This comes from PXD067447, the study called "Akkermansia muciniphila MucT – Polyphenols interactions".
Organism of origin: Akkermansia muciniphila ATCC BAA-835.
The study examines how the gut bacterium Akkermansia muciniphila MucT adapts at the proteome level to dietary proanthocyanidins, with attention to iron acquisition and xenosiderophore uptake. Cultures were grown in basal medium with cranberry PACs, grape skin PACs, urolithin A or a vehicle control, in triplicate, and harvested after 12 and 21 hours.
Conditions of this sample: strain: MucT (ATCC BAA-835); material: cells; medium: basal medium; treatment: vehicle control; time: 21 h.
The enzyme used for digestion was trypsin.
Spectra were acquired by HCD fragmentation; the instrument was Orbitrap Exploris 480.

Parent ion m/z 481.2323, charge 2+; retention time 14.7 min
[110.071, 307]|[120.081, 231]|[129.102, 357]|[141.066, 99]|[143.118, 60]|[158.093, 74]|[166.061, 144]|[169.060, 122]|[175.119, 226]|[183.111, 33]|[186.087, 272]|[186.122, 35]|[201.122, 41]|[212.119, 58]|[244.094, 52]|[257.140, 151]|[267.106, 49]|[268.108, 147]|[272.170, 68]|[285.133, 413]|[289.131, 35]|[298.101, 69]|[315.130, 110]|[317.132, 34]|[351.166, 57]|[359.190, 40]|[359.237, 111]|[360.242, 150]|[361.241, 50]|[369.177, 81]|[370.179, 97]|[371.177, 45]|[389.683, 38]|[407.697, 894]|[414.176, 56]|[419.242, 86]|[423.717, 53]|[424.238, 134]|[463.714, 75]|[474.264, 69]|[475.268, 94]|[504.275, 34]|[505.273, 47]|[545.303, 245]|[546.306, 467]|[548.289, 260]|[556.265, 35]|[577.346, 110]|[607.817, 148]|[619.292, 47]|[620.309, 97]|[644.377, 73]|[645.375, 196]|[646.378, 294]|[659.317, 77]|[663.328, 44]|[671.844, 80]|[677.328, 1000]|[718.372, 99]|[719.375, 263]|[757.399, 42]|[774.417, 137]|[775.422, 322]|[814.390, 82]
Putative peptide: FHEELMR
Chance of being right: 99%
Modifications: none
Calculated monoisotopic mass: 960.4487 Da
Precursor error: +1.4 ppm
Bonds covered: 5 of 6
Precursor neutral mass: 960.450 Da
Order not shown by the fragments: L5-M6
Ion assignments: 110.071 (immonium H) | 120.081 (immonium F) | 158.093 (y1-NH3) | 175.119 (y1) | 257.140 (a2) | 267.106 (internal-HE) | 285.133 (b2) | 289.131 (y2-NH3) | 407.697 (y6 2+) | 414.176 (b3) | 419.242 (y3) | 548.289 (y4) | 659.317 (y5-H2O) | 677.328 (y5) | 814.390 (y6)
Likely co-fragmented peptide: ANEVADAIR (2+, m/z 479.75): 186.087 (b2) | 315.130 (b3) | 359.237 (y3) | 474.264 (y4) | 545.303 (y5) | 644.377 (y6)